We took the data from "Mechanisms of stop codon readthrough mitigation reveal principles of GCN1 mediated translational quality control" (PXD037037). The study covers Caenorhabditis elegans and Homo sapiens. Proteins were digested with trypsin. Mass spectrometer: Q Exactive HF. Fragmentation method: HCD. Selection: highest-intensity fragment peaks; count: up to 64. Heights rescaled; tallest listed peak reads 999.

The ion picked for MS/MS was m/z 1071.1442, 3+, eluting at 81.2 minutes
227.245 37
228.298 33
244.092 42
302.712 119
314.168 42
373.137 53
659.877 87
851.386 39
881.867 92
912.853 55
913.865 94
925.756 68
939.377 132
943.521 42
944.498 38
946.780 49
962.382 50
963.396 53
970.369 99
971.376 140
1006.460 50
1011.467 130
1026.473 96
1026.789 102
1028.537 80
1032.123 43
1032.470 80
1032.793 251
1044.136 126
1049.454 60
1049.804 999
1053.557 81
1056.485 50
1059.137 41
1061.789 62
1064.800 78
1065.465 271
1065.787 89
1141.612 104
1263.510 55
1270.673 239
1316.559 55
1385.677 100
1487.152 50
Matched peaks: b2 244.092; b3 373.137; b14++ 913.865; y8 943.521; b15-H2O++ 962.382; b15++ 971.376; y25+++ 1032.793; p-CH4SO+++ 1049.804; p-NH3+++ 1065.465; y10 1141.612; b20++ 1263.510; y11 1270.673; y12 1385.677
Peptide call: DQEM(+15.99)NYEESRREQDDEPTEQVAIVER (0.90)
Mods: oxidation on M4
Monoisotopic mass: 3210.4007 Da
Precursor error: +3.1 ppm
Matched intensity: 52%
Backbone bonds with an ion: 8 of 25
Organism: Caenorhabditis elegans
Measured neutral mass: 3210.411 Da
Order taken from the database: M4-D14, P17-T18, E19-Q20, V21-R26